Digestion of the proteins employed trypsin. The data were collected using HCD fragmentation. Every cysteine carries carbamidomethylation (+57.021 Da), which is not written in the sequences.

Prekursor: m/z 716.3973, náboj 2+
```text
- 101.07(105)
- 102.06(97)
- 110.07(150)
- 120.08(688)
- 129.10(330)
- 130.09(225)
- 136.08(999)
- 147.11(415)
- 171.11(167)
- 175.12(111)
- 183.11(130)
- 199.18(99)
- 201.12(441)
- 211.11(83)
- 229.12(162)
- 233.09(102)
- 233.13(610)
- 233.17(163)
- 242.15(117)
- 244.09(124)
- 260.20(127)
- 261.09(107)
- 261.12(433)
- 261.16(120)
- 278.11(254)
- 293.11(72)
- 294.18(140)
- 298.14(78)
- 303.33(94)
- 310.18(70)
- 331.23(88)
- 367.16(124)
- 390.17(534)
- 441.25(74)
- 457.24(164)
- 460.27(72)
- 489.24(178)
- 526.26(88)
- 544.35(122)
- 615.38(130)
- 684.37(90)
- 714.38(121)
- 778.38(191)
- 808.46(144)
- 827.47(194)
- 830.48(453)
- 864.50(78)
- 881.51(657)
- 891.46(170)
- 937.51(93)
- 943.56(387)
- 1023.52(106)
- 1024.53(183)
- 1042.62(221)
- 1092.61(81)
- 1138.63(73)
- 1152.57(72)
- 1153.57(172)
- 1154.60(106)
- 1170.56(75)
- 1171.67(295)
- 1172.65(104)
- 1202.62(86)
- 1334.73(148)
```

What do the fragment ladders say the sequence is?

Precursor at m/z 716.3973 and 2+, hence neutral mass 1430.780 Da.

We read the y series from the C-terminus, starting from water plus a proton (19.018):
y1 147.11: +128.09 = K
y2 260.20: +113.09 = L/I
y 544.35: +284.15 = possibly Q + R
y 615.38: +71.03 = A
y 830.48: +215.10 = possibly N + T, or Q + S
y 943.56: +113.08 = L/I
y 1042.62: +99.06 = V
y 1171.67: +129.05 = E
y 1334.73: +163.06 = Y
Whole peptide (MH+) minus the last y ion: 97.06 = P

The b-ion series, read from the N-terminus, with a start of 1.007 (one proton):
b2 261.12: +260.11 = possibly L/I + M(+15.99), or P + Y
b3 390.17: +129.05 = E
b4 489.24: +99.07 = V

Partial sequence: PYEVL(215.10 Da)A(284.15 Da)LK. Mass does not tell L from I, so L stands for either.

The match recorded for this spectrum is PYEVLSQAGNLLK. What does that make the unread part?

SQ weighs 215.091, for the gap of 215.10.
GNL weighs 284.148, for the gap of 284.15.
Its calculated mass is 1430.777 Da, and the precursor gives 1430.780.

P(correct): 0.99
Ion assignments: {"101.07": "Imm-Q", "102.06": "Imm-E", "129.10": "y1-H2O", "130.09": "y1-NH3", "136.08": "Imm-Y", "147.11": "y1", "183.11": "int(LS-H2O)", "201.12": "int(LS)", "211.11": "int(EV-H2O)", "229.12": "int(EV)", "233.13": "a2", "260.20": "y2", "261.12": "b2", "293.11": "int(YE)", "390.17": "b3", "489.24": "b4", "544.35": "y5", "615.38": "y6", "830.48": "y8", "943.56": "y9", "1042.62": "y10", "1171.67": "y11", "1334.73": "y12"}